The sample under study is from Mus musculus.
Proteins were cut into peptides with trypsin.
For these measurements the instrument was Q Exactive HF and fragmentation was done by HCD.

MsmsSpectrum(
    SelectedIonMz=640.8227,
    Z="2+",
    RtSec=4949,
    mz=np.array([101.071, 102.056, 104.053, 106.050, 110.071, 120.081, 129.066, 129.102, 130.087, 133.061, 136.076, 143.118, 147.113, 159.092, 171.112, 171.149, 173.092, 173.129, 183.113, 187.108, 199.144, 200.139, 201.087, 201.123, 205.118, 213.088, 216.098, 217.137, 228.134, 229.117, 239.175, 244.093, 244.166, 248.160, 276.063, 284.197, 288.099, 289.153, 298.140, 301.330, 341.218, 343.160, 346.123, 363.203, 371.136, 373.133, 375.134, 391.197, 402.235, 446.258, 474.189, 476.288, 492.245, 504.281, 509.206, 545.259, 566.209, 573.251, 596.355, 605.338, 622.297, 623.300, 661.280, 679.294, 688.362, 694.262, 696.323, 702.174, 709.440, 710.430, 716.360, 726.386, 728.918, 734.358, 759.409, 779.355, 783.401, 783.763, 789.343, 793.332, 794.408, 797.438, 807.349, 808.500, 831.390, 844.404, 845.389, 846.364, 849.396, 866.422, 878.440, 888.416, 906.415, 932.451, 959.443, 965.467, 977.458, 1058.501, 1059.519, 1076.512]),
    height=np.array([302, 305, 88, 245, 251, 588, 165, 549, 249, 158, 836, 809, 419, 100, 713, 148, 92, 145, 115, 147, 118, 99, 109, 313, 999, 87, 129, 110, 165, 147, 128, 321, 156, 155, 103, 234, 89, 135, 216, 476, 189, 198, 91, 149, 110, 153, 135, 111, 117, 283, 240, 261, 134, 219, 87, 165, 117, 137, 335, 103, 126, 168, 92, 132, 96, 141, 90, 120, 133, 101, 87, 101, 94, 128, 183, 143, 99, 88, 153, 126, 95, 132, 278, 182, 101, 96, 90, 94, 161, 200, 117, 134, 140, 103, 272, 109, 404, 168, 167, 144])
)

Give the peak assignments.
106.050 y1 | 205.118 y2 | 171.112 b2 | 284.197 b3 | 341.218 b4 | 504.281 b5 | 849.396 b8 | 977.458 b9 | 1076.512 b10 | 187.108 y2-H2O | 716.360 b7-H2O | 831.390 b8-H2O | 959.443 b9-H2O | 1058.501 b10-H2O | 143.118 a2 | 476.288 a5 | 343.160 int DQV | 346.123 int TED | 373.133 int EDQ | 101.071 imm(Q) | 102.056 imm(E) | 136.076 imm(Y)

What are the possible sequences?
- GILGYTEDQVVS (prob. 0.99)

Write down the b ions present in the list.
b2, b3, b4, b5, b8, b9 and b10.

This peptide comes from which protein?
Glyceraldehyde-3-phosphate dehydrogenase (Gapdh, P16858), residues 270 to 281; the same sequence is also encoded elsewhere (other genes: 4).

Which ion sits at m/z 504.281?
The peak at m/z 504.281 belongs to b5, i.e. the first 5 residues (GILGY), charge 1+.